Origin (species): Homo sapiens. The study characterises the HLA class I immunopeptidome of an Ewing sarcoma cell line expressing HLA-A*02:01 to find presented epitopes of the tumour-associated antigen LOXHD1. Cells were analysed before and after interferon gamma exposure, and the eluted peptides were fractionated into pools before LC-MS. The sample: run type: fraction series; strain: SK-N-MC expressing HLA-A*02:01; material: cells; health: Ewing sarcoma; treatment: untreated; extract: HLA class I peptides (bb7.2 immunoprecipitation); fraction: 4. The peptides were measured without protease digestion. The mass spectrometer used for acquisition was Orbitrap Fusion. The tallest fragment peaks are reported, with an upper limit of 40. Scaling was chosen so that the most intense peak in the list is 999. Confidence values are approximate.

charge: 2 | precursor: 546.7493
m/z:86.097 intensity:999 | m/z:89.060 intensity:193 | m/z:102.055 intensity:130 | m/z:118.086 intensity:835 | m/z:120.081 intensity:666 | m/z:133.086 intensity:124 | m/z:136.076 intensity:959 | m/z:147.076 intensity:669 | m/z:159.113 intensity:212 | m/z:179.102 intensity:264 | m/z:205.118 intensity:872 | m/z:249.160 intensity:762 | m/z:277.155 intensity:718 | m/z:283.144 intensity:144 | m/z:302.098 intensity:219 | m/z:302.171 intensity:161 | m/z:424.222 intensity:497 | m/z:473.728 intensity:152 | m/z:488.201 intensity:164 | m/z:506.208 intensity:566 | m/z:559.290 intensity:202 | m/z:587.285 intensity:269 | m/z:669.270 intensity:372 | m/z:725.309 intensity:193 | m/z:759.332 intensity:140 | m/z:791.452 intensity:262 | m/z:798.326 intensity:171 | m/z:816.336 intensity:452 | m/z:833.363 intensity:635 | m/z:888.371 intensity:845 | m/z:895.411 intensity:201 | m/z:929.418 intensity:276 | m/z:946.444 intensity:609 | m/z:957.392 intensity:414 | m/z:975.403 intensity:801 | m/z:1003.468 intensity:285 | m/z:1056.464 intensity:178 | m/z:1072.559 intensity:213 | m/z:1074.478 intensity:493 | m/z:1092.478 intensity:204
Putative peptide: YLFYDGESV, high, 99%
Modified residues: none
Molecular formula: C52H69N9O17
Calculated mass: 1091.4811 Da
Explained intensity: 70%
Backbone bonds with an ion: 7 of 8
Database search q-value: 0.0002
Species: Homo sapiens
Fragment ions: 86.10 [L/I immonium]; 102.06 [E immonium]; 118.09 [y(1)]; 120.08 [F immonium]; 136.08 [Y immonium]; 205.12 [y(2)]; 249.16 [a(2)]; 277.16 [b(2)]; 302.10 [internal DGE]; 424.22 [b(3)]; 488.20 [y(5)-18]; 506.21 [y(5)]; 559.29 [a(4)]; 587.29 [b(4)]; 669.27 [y(6)]; 759.33 [b(6)]; 798.33 [y(7)-18]; 816.34 [y(7)]; 888.37 [b(7)]; 929.42 [y(8)]; 957.39 [b(8)-18]; 975.40 [b(8)]; 1092.48 [p]